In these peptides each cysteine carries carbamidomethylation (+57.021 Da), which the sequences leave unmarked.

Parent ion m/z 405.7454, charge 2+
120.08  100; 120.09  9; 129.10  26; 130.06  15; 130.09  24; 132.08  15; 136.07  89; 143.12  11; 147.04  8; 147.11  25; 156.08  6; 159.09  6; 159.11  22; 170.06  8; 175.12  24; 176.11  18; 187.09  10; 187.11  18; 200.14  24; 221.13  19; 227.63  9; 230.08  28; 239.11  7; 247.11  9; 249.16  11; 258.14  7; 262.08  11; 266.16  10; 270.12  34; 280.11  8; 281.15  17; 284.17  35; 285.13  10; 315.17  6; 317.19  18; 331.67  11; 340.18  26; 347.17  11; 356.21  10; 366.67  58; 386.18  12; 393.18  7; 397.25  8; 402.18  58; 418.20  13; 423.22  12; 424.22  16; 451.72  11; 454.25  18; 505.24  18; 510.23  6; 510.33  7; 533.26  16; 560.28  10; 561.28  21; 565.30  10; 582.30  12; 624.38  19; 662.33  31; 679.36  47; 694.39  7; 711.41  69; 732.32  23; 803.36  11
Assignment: VSNLIHK [99%]
Elemental formula: C36H63N11O10
Calculated monoisotopic mass: 809.4759 Da
Explained intensity: 22%
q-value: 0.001
Protein match: Structural maintenance of chromosomes protein 4 (smc-4, Q20060)
Residues: 150-156
Neutral mass: 809.476 Da
Residues the ladder does not order: none
Fragment matches: y(1) = 147.11, y(2) = 284.17, y(3) = 397.25, y(4) = 510.33, y(5) = 624.38, y(6) = 711.41, y(6)^2 = 356.21, b(2) = 187.11, y(1)-H2O = 129.10, y(1)-NH3 = 130.09, y(2)-H2O = 266.16, y(6)-NH3 = 694.39, a(2) = 159.11

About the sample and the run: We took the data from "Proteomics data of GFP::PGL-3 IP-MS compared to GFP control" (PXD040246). Organism(s): Caenorhabditis elegans. Sample details: material: embryos; treatment: heat stress (26 °C); extract: GFP-Trap immunoprecipitation. Cleavage enzyme: trypsin. The measurements used Orbitrap Exploris 480 as the mass spectrometer and HCD for fragmentation.